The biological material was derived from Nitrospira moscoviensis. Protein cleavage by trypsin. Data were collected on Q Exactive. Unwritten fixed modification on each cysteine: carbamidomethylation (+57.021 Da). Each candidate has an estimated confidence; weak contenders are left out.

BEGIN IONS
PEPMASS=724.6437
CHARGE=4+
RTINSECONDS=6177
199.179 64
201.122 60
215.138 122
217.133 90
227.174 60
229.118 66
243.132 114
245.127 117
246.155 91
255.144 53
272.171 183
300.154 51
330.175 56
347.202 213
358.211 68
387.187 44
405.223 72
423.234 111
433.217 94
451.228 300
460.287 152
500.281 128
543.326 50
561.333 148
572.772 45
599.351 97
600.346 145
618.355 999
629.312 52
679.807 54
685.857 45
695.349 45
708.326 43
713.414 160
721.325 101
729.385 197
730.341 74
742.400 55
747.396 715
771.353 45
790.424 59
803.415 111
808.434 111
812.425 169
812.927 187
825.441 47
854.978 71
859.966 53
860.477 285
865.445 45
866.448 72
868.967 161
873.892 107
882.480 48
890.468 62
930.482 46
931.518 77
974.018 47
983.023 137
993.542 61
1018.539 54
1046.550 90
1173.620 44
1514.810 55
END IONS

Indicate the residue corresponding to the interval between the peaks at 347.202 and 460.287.
The two peaks differ by 113.085; this matches leucine or isoleucine (L/I), residue mass 113.084.

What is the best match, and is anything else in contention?
ELAHPFLGKPFLGSELLDALEGTLTAR
Confidence in the match: 0.99

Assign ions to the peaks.
246.16 y2+; 347.20 y3+; 460.29 y4+; 561.33 y5+; 618.36 y6+; 747.40 y7+; 860.48 y8+; 931.52 y9+; 1046.55 y10+; 243.13 b2+; 451.23 b4+; 695.35 b6+; 808.43 b7+; 865.45 b8+; 993.54 b9+; 812.43 b15++; 868.97 b16++; 983.02 b18++; 1018.54 b19++; 330.18 y3-NH3+; 543.33 y5-H2O+; 600.35 y6-H2O+; 729.39 y7-H2O+; 433.22 b4-H2O+; 790.42 b7-H2O+; 803.42 b15-H2O++; 859.97 b16-H2O++; 974.02 b18-H2O++; 215.14 a2+; 423.23 a4+; 199.18 internal-LL-CO; 201.12 internal-LD-CO; 217.13 internal-PF-CO; 227.17 internal-LL; 229.12 internal-LD; 245.13 internal-PF; 300.15 internal-LDA; 358.21 internal-PFL; 387.19 internal-LGSE; 812.93 b15++ isotope

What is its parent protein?
Response regulatory domain-containing protein (NITMOv2_3912, A0A0K2GH57), residues 118 to 144.

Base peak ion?
m/z 618.355 is assigned as y6+, that is, the last 6 residues (GTLTAR), charge 1+.